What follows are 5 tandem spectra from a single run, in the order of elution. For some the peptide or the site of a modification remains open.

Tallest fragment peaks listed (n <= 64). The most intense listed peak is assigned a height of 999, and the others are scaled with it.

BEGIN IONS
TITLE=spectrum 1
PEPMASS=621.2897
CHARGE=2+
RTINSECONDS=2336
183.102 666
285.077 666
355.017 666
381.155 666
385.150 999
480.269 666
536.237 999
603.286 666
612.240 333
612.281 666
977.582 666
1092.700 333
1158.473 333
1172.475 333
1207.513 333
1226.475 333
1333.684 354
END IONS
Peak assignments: -
Assignment: no peptide assigned

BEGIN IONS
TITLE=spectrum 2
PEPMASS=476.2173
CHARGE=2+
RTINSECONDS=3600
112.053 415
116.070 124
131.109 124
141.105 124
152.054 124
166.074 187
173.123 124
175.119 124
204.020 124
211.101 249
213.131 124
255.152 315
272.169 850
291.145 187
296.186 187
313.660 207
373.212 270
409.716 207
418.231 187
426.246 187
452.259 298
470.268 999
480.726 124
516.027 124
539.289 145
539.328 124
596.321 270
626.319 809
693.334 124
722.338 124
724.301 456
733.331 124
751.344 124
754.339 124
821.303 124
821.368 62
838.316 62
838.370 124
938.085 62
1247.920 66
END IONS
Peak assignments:
y1 +R: 175.12
y2 +P: 272.17
y3 +T: 373.21
y4 +P: 470.27
y6 +SS[+79.9663]: 724.30
y4-H2O: 452.26
y5-H3PO4: 539.29
y6-H3PO4: 626.32
y6-H3PO4++: 313.66
y7-NH3: 821.30
Assignment: LNSS[+79.9663]PTPR, probability 95%

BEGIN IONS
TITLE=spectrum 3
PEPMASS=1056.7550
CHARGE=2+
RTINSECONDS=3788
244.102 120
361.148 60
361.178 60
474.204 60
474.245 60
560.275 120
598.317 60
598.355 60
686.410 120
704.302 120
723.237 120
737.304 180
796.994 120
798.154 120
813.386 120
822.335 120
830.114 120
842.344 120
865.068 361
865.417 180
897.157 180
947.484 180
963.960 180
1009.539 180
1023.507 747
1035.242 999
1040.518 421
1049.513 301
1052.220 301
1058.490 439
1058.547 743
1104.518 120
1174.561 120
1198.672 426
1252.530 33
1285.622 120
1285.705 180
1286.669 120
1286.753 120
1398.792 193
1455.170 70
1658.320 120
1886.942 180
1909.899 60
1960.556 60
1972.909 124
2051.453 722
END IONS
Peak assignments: -
Assignment: no reliable match

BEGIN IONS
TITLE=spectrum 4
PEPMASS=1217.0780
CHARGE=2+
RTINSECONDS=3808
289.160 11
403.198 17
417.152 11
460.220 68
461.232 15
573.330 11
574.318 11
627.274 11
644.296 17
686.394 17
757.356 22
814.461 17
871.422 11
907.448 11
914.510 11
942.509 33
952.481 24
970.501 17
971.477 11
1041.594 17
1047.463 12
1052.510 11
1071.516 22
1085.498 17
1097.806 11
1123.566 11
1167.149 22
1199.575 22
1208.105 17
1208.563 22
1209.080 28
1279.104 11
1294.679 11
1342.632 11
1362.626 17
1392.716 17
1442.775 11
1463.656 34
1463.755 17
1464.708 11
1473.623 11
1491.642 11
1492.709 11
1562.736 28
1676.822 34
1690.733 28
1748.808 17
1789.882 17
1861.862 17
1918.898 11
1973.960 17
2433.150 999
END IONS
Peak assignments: -
Assignment: unknown

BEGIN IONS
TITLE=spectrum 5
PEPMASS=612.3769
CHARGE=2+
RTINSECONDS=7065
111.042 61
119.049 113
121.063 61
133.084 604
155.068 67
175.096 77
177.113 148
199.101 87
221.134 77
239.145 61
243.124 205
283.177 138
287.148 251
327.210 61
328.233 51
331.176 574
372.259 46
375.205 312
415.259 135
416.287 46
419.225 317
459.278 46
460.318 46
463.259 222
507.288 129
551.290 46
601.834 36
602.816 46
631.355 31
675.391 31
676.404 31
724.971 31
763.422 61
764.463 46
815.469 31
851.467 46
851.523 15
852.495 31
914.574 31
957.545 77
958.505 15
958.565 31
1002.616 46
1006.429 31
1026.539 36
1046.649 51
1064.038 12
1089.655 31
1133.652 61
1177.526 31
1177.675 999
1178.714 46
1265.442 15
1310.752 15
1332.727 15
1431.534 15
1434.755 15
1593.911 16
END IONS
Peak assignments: -
Assignment: no peptide assigned

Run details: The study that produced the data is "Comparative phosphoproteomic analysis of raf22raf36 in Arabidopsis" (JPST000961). Source organism: Arabidopsis thaliana. The study examines how the Raf-like kinases Raf36 and Raf22, which act downstream of SnRK2 kinases, shape abscisic acid (ABA) signalling in Arabidopsis. Phosphoproteomes of wild-type and raf22raf36-1 double mutant plants were compared to find proteins phosphorylated downstream of these kinases. Phosphopeptide-enriched protein digests from Arabidopsis plants analysed by LC-MS/MS on a TripleTOF 5600. Digestion enzyme: trypsin. Source instrument: TripleTOF 5600.